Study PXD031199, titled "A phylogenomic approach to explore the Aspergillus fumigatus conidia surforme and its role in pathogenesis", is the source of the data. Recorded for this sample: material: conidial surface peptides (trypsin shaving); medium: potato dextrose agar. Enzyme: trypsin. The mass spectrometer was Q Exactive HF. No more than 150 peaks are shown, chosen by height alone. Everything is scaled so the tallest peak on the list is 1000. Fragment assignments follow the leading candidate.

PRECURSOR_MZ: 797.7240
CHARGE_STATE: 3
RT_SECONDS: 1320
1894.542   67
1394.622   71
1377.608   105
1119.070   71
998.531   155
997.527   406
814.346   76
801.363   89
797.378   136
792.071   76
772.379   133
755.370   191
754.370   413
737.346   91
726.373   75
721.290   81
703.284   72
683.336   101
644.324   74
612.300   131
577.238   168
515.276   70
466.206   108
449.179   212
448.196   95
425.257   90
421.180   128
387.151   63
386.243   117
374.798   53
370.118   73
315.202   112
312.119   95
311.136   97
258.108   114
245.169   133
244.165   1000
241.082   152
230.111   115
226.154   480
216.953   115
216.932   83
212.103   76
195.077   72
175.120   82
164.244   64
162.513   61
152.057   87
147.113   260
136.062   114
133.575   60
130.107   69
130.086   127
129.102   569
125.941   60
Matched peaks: 129.102 is y1-H2O; 130.086 is y1-NH3; 130.107 is y1-H2O M+1; 147.113 is y1; 226.154 is y2-H2O; 230.111 is a2; 241.082 is b2-NH3; 244.165 is y2; 245.169 is y2 M+1; 258.108 is b2; 311.136 is b3-H2O; 312.119 is b3-NH3; 315.202 is y3; 386.243 is y4; 387.151 is internal QEE; 448.196 is b4-H2O; 449.179 is b4-NH3; 466.206 is b4; 515.276 is y5; 577.238 is b5-NH3; 612.300 is internal PKQEE; 644.324 is y6; 683.336 is internal PKQEEA; 721.290 is b7-NH3; 737.346 is b14-H2O++; 754.370 is y7-H2O; 755.370 is y7-H2O M+1; 772.379 is y7; 997.527 is y9; 998.531 is y9 M+1; 1377.608 is b13-NH3; 1394.622 is b13
Top candidate: QEAHQGSKQEEAAPKQEEAAPK (90%)
Mods: none
Elemental formula: C99H159N31O38
Theoretical neutral mass: 2390.1462 Da
Error: +1.6 ppm
Neutral mass: 2390.150 Da
Order taken from the database: Q1-E2, A3-H4, Q5-A13, P14-K15